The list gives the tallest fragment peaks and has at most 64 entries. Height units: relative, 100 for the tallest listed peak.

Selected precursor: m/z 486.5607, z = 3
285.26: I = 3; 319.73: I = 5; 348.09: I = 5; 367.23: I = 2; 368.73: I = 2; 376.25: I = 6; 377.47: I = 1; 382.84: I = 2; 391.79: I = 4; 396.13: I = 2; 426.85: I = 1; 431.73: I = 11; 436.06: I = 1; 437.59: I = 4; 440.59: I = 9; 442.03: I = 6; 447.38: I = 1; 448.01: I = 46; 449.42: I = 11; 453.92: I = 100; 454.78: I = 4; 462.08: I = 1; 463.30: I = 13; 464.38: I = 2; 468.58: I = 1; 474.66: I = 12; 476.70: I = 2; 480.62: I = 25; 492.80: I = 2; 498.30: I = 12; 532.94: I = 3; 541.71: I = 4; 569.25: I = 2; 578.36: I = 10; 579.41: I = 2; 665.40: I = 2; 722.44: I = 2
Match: [+229.1629]-HSDS[+79.9663]GSDSK[+229.1629]
Conf.: 95%
Elemental formula: C50[13C]8H95N14[15N]2O25P | Monoisotopic mass: 1456.6601 Da | Precursor mass error: +0.1 ppm | Explained intensity: 70% | Bond coverage: 5 of 8 | Source protein: Protein bassoon (Bsn, O88737) | Organism: Mus musculus
Ions assigned:
| m/z | ion |
|---|---|
| 285.26 | b3^2 |
| 319.73 | b4-H3PO4^2 |
| 348.09 | b5-H3PO4^2 |
| 376.25 | y1 |
| 391.79 | b6-H3PO4^2 |
| 431.73 | b6-H2O^2 |
| 440.59 | b6^2 |
| 449.42 | b7-H3PO4^2 |
| 453.92 | precursor-H3PO4^3 |
| 463.30 | y2 |
| 464.38 | y2 13C |
| 480.62 | precursor-H2O^3 |
| 498.30 | b7^2 |
| 541.71 | b8^2 |
| 569.25 | b3 |
| 578.36 | y3 |
| 579.41 | y3 13C |
| 665.40 | y4 |

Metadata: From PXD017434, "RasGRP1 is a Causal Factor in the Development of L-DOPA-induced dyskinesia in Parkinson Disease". Source organism: Mus musculus. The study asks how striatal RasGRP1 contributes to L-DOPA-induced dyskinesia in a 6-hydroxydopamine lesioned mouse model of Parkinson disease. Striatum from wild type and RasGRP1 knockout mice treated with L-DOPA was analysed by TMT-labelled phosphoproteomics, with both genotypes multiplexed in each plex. Sample details: material: striatum; treatment: L-DOPA; extract: phosphopeptide enrichment (Fe-NTA). Digest: trypsin. Instrument = Orbitrap Fusion; fragmentation = CID. MS2 resolution: low (0.5 m/z tolerance).